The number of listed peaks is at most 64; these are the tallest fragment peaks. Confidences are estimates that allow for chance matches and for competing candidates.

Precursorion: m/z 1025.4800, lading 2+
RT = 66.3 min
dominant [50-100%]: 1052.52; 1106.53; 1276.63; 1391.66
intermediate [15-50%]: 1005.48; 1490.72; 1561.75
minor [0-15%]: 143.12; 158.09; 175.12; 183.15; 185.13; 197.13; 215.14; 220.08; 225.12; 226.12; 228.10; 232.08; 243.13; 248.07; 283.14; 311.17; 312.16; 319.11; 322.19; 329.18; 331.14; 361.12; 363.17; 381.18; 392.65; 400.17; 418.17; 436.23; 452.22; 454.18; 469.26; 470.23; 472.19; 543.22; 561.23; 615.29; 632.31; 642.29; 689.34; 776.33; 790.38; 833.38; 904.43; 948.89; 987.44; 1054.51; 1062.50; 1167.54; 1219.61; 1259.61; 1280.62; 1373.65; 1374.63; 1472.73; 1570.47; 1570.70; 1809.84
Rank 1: DSEGVGPQIDPENYIFNR, highly likely
Modified residues: none | Precursor error: +0.7 ppm | Bond coverage: 5 of 17 | Neutral mass: 2048.945 Da
Assignments: 158.09: y1-NH3, 175.12: y1, 283.14: int. GPQ, 311.17: int. GVGP, 436.23: y3, 1052.52: y8, 1167.54: y9, 1280.62: y10, 1391.66: y11-NH3

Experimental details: This one is from Schistosoma mansoni. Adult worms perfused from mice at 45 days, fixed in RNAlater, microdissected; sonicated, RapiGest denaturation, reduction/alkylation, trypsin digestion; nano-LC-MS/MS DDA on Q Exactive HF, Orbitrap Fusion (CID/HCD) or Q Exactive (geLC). Experimental condition: material: esophageal fragment; time: adult, 45 days after mouse infection. The digesting enzyme was trypsin.